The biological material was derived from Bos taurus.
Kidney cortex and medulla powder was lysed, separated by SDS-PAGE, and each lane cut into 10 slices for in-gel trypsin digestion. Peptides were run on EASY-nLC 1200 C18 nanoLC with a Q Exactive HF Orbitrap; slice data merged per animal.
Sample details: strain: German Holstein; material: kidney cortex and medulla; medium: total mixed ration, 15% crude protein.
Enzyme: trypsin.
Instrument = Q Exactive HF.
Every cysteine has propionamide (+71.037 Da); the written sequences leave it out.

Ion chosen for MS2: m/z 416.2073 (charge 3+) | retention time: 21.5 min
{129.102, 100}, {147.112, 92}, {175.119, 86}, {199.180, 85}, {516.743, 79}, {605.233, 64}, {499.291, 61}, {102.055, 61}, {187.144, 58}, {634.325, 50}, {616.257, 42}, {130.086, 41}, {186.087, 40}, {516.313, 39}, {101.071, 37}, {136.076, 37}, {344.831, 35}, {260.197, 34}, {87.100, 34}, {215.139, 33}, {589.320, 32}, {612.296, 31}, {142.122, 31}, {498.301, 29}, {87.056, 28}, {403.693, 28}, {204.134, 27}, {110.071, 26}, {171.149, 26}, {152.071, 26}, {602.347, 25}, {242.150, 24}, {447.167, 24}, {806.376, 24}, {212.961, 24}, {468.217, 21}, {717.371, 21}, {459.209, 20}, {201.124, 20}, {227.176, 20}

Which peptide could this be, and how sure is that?
1. LTPEGHWNHR, 99%

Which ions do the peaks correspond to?
175.119 → y1
612.296 → y4
806.376 → y6
403.693 → y6^2+
516.743 → y8^2+
344.831 → y8^3+
215.139 → b2
468.217 → b8^2+
459.209 → b8-H2O^2+
187.144 → a2
87.056 → imm(N)
102.055 → imm(E)
110.071 → imm(H)